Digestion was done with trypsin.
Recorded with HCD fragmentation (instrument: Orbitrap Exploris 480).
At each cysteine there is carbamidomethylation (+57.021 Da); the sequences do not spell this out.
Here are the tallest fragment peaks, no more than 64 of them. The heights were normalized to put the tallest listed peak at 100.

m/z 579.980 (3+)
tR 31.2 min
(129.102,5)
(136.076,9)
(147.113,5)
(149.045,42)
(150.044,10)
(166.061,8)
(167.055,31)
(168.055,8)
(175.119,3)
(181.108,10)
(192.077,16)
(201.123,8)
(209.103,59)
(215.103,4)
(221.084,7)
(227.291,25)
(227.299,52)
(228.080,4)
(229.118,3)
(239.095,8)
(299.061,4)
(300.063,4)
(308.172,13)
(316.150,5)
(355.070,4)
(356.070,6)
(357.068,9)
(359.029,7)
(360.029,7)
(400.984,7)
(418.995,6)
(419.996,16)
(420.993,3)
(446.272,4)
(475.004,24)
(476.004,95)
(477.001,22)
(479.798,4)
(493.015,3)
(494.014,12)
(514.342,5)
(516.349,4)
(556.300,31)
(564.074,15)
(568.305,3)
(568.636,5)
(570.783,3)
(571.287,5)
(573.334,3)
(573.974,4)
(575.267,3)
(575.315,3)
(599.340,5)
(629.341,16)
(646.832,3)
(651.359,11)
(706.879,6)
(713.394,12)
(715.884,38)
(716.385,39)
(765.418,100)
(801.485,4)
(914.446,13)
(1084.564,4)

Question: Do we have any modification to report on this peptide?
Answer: No, nothing to report.

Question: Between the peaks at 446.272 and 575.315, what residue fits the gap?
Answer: The separation is 129.043, consistent with glutamate (E) at residue mass 129.043.

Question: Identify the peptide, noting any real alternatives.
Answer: AHVENTERLIEIASR - 0.99

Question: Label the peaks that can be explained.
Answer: {"175.119": "y1", "181.108": "a2", "209.103": "b2", "308.172": "b3", "446.272": "y4", "556.300": "y14+++", "573.974": "parent-H2O+++", "575.315": "y5", "646.832": "b11++", "651.359": "y11++", "706.879": "y12-H2O++", "715.884": "y12++", "716.385": "y12++ 13C", "765.418": "y13++", "801.485": "y7"}